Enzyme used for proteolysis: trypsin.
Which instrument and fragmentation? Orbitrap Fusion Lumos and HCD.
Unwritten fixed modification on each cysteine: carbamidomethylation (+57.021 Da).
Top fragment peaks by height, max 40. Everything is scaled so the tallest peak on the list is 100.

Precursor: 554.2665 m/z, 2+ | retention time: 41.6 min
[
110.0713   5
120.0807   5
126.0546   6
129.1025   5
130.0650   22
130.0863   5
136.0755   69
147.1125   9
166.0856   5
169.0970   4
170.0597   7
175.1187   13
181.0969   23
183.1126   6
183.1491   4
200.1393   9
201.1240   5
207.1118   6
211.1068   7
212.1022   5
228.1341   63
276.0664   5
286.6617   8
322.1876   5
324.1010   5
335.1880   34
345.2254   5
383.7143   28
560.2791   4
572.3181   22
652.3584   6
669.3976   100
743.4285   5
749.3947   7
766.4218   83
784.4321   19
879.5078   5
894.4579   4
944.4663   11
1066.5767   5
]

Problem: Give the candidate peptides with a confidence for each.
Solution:
1. YCDPNLGLR [0.99]

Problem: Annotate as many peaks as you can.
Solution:
* 175.1187 = y1 +R
* 345.2254 = y3 +GL
* 669.3976 = y6 +PNL
* 784.4321 = y7 +D
* 944.4663 = y8 +C
* 324.1010 = b2 +YC
* 766.4218 = y7-H2O
* 383.7143 = y7-H2O++
* 200.1393 = internal NL-CO
* 212.1022 = internal PN
* 228.1341 = internal NL
* 276.0664 = internal CD
* 136.0755 = imm(Y)

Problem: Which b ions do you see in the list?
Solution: b2.

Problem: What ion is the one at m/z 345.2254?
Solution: The peak at m/z 345.2254 is assigned to y3, which represents the last 3 residues (GLR), charge 1+.